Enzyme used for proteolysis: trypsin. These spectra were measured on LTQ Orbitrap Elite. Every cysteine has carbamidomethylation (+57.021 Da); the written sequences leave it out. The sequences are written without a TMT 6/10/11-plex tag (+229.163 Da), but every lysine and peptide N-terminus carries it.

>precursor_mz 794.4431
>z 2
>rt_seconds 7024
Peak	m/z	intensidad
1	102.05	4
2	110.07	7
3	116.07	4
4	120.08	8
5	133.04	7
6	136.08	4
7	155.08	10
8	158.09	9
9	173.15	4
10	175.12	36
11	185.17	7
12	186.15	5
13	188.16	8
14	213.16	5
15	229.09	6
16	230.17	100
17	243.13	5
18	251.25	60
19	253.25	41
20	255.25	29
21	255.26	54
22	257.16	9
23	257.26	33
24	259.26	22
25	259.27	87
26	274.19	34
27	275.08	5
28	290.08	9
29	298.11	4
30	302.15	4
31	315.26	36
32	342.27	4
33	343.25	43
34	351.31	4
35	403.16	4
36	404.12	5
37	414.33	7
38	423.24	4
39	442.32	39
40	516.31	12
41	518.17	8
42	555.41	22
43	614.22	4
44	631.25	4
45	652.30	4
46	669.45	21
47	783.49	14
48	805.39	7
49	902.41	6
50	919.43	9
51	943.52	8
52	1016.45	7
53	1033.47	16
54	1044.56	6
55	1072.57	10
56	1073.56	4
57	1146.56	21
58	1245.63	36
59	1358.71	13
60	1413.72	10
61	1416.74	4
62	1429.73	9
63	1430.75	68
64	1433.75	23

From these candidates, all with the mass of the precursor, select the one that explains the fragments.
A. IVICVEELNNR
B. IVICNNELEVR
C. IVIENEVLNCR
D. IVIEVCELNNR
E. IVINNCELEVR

E = IVINNCELEVR. b and y ions matched: 8 for A, 11 for B, 7 for C, 8 for D and 15 for E.

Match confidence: 0.99
Ions assigned:
102.05,imm(E)
133.04,imm(C(cam))
158.09,y1-NH3
175.12,y1
230.17,whole tag
257.16,y2-NH3
274.19,y2
315.26,a1
343.25,b1
403.16,int. CEL
404.12,int. NCE
414.33,a2
442.32,b2
516.31,y4
518.17,int. NNCE
555.41,b3
669.45,b4
783.49,b5
805.39,y6
902.41,y7-NH3
919.43,y7
943.52,b6
1016.45,y8-NH3
1033.47,y8
1072.57,b7
1146.56,y9
1245.63,y10